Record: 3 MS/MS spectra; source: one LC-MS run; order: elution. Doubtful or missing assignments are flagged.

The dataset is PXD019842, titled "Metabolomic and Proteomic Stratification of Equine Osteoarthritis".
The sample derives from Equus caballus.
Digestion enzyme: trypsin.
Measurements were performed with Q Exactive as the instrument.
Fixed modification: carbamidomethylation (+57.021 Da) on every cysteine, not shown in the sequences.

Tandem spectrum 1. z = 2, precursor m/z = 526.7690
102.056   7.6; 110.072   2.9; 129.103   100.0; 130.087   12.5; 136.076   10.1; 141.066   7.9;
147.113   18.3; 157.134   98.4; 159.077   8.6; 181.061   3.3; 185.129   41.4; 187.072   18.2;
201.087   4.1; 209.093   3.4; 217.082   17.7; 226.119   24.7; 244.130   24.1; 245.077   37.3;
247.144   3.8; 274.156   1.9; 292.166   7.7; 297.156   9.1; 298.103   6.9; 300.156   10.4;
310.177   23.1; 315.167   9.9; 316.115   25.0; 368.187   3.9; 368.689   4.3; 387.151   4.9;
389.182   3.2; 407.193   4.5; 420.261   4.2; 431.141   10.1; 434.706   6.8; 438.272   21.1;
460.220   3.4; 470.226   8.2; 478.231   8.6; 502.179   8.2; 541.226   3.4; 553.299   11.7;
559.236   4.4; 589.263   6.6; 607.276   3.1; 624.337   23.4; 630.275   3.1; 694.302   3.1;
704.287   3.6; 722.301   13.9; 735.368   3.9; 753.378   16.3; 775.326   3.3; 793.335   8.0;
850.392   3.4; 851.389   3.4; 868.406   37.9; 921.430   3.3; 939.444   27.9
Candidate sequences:
1. LADEADKYK [99%]
Formula: C46H73N11O17 | Calculated monoisotopic mass: 1051.5186 Da | Mass error: +4.6 ppm
Annotated peaks: 102.056: immonium E | 129.103: y(1)-H2O | 130.087: y(1)-NH3 | 136.076: immonium Y | 147.113: y(1) | 157.134: a(2) | 159.077: AD-CO internal | 185.129: b(2) | 187.072: AD internal | 201.087: EA internal | 217.082: DE-CO internal | 244.130: DK internal | 245.077: DE internal | 292.166: y(2)-H2O | 298.103: ADE-H2O internal | 300.156: b(3) | 310.177: y(2) | 315.167: ADK internal | 316.115: ADE internal | 368.187: y(6)-H2O²⁺ | 387.151: ADEA internal | 407.193: DKY internal | 420.261: y(3)-H2O | 431.141: DEAD internal | 434.706: y(7)²⁺ | 438.272: y(3) | 470.226: y(8)²⁺ | 478.231: ADKY internal | 553.299: y(4) | 624.337: y(5) | 735.368: y(6)-H2O | 753.378: y(6) | 850.392: y(7)-H2O | 851.389: y(7)-H2O 13C | 868.406: y(7) | 921.430: y(8)-H2O | 939.444: y(8)

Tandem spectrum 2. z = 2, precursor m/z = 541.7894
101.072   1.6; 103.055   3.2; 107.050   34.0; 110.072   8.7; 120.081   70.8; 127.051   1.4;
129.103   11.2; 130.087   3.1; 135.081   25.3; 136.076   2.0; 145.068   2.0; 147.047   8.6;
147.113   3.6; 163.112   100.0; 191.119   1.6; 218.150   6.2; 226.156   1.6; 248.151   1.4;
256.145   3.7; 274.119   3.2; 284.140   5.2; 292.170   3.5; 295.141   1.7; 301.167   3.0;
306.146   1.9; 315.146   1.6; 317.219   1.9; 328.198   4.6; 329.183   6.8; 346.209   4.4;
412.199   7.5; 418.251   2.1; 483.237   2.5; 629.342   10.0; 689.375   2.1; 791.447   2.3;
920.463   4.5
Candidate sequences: unassigned

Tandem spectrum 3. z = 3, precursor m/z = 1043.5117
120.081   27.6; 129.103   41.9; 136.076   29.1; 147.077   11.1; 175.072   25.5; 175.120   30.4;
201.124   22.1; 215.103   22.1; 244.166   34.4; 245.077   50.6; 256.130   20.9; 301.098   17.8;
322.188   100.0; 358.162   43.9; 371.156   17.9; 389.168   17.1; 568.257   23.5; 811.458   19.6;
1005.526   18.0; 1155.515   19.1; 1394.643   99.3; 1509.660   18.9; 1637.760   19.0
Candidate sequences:
1. SSVDELVGIDYSLLKDPAASASNLDMDFR [90%]
Formula: C135H214N34O49S | Calculated monoisotopic mass: 3127.5020 Da | Mass error: +3.6 ppm | Protein match: Phospholipid transfer protein (PLTP, F7CR03)
Annotated peaks: 120.081: immonium F | 136.076: immonium Y | 147.077: a(2) | 175.072: b(2) | 175.120: y(1) | 201.124: SL internal | 215.103: VD internal | 245.077: DE internal | 256.130: b(3)-H2O | 322.188: y(2) | 358.162: DEL internal | 371.156: b(4)-H2O | 389.168: b(4) | 568.257: y(4) | 1155.515: y(10) | 1394.643: y(13) | 1509.660: y(14) | 1637.760: y(15)